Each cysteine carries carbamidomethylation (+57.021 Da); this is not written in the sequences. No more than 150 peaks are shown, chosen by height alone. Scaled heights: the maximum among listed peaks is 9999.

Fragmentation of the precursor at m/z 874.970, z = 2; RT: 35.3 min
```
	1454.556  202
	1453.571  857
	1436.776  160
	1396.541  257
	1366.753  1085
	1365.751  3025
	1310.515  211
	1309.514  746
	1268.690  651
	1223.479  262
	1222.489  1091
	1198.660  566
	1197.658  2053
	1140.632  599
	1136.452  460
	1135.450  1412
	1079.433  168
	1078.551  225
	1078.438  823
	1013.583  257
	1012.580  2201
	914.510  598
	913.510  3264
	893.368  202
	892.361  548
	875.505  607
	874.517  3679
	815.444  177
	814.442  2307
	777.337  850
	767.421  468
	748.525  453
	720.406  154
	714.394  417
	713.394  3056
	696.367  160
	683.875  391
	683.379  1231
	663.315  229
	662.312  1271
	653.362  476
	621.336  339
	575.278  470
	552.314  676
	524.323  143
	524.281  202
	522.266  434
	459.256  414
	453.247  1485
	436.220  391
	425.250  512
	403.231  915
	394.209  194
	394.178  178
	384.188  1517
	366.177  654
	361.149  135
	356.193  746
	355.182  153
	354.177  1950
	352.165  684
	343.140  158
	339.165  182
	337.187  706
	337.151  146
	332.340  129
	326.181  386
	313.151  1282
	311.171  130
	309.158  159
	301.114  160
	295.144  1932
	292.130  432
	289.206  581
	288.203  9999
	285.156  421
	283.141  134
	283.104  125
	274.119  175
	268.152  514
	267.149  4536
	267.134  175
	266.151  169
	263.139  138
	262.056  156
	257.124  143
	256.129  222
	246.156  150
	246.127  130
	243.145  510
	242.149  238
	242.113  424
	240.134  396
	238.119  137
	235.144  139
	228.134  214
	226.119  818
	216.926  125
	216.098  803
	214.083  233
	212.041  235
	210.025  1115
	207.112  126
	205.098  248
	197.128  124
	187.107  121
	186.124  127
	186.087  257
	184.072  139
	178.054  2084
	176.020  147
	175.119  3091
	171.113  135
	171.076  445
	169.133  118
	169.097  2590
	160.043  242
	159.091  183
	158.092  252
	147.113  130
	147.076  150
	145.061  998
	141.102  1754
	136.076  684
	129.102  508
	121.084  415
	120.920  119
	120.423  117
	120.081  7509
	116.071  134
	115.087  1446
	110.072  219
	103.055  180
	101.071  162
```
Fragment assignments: 175.119 y1; 288.203 y2; 403.231 y3; 713.394 y6; 814.442 y7; 913.510 y8; 1012.580 y9; 1140.632 y10; 1197.658 y11; 1268.690 y12; 1365.751 y13; 683.379 y13^2; 1436.776 y14; 767.421 y15^2; 145.061 b2; 216.098 b3; 313.151 b4; 384.188 b5; 158.092 y1-17; 696.367 y6-17; 366.177 b5-18; 285.156 a4; 356.193 a5; 141.102 int. AP-28; 169.097 int. AP; 169.133 int. PV-28; 186.087 int. GQ; 197.128 int. PV; 226.119 int. GAP; 228.134 int. QV; 240.134 int. APA; 257.124 int. AGQ; 266.151 int. PAP; 311.171 int. PVN; 337.187 int. APAP; 354.177 int. PAGQ; 394.209 int. PAPAG; 453.247 int. PAGQV; 522.266 int. PAPAGQ; 552.314 int. PAGQVV; 101.071 Q immonium; 289.206 y2 isotope; 355.182 int. PAGQ isotope; 683.875 y13^2 isotope; 714.394 y6 isotope; 815.444 y7 isotope; 914.510 y8 isotope; 1013.583 y9 isotope; 1198.660 y11 isotope; 1366.753 y13 isotope
Sequence: SGAPAPAGQVVTPVNDIR - 99%
Elemental formula: C75H125N23O25
Intensity explained: 54%
Precursor neutral mass: 1747.925 Da
Stretches of unproven order: S1-G2, P13-N15

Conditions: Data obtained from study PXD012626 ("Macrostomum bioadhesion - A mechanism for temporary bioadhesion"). The sample material stems from Macrostomum lignano. The digestion used trypsin. MS2 spectra: HCD, acquired on Q Exactive.